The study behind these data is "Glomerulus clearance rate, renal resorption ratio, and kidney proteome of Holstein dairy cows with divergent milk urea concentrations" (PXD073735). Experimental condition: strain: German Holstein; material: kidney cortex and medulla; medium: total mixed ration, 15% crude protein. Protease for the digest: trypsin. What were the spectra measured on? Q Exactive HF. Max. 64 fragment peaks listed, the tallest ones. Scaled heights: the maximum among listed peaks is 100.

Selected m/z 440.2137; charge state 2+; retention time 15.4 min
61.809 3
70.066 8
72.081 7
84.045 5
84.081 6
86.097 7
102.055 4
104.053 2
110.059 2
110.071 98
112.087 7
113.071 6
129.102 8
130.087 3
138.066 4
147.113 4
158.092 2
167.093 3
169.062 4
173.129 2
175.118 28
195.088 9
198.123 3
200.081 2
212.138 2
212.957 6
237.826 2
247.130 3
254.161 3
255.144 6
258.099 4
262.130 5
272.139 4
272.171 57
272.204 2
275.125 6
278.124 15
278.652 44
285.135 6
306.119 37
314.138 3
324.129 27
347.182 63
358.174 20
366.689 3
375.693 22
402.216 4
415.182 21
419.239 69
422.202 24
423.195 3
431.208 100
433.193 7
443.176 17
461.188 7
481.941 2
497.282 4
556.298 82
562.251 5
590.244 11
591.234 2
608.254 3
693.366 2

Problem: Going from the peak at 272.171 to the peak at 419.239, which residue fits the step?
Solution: The residue matching the gap of 147.068 is phenylalanine (F), residue mass 147.068.

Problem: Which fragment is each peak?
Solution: p-H2O++ = 431.208; imm(H) = 110.071; y4 = 556.298; y3 = 419.239; y5++ = 347.182; y2 = 272.171; y4++ = 278.652; b3-H2O = 306.119; y1 = 175.118; b3 = 324.129; y6++ = 375.693; b4-H2O = 443.176; b5-H2O = 590.244; GH internal = 195.088; imm(P) = 70.066; imm(R-NH3) = 112.087; a4 = 433.193; b4 = 461.188; HF internal = 285.135; HH internal = 275.125; y2-NH3 = 255.144; imm(E-H2O) = 84.045; a1 = 102.055; y3-NH3 = 402.216; b2-H2O = 169.062; y2-H2O = 254.161; b5 = 608.254; HH-CO internal = 247.130; GH-CO internal = 167.093; y1-NH3 = 158.092

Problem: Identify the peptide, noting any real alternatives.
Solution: EGHHFPR
How sure: 99%
Alternative assignments: none found

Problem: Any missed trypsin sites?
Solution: Zero.

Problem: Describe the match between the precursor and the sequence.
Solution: By calculation the m/z is 440.2146, which means an error of -2.1 ppm.

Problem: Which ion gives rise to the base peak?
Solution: m/z 431.208: p-H2O++, the whole peptide after loss of water.